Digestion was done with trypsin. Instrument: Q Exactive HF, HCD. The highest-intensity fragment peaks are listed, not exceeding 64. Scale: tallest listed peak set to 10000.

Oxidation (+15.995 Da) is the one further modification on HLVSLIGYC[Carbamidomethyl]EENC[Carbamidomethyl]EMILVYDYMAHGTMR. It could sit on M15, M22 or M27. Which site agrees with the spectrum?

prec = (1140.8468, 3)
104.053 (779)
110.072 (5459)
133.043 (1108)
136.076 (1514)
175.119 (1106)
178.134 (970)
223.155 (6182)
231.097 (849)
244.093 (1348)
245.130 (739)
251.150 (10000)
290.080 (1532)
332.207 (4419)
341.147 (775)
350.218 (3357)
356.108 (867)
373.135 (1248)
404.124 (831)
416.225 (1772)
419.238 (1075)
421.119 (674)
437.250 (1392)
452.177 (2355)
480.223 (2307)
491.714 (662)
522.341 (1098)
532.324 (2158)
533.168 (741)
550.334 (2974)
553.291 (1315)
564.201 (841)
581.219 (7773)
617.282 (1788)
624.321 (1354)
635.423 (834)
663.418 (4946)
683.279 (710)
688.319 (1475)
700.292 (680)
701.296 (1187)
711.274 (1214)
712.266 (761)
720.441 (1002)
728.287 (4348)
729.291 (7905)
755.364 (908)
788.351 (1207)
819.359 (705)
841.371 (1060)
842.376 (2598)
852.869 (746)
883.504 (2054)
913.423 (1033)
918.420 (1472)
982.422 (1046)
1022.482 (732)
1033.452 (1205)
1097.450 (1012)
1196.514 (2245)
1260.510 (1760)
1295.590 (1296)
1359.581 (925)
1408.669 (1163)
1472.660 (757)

M27 is the modified position, so the peptide reads HLVSLIGYC[Carbamidomethyl]EENC[Carbamidomethyl]EMILVYDYMAHGTM[Oxidation]R. A modification at M27 accounts for y4 at 480.223, y5 at 617.282 and y6 at 688.319, whereas one at M22 does not. Putting the modification on M27 matches y4 at 480.223, y5 at 617.282 and y6 at 688.319; putting it on M15 does not.

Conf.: near certain, 99%
Annotation:
immonium M 104.05
immonium H 110.07
immonium C(cam) 133.04
immonium Y 136.08
y1 175.12
a2 223.16
int. EN 244.09
int. MI 245.13
b2 251.15
int. C[Carbamidomethyl]E 290.08
b3 350.22
int. EEN 373.14
int. ENC[Carbamidomethyl] 404.12
y4-CH4SO 416.23
b4-H2O 419.24
int. C[Carbamidomethyl]EM 421.12
b4 437.25
y4 480.22
y8(2+) 491.71
a5 522.34
b5-H2O 532.32
int. C[Carbamidomethyl]EEN 533.17
b5 550.33
y5 617.28
y6-CH4SO 624.32
a6 635.42
b6 663.42
y6 688.32
b7 720.44
y7-CH4SO 755.36
b13(2+) 788.35
y7 819.36
b14(2+) 852.87
b8 883.50
y8-CH4SO 918.42
y8 982.42
y9-CH4SO 1033.45
y9 1097.45
y10-CH4SO 1196.51
y10 1260.51
y11-CH4SO 1295.59
y11 1359.58
y12-CH4SO 1408.67
y12 1472.66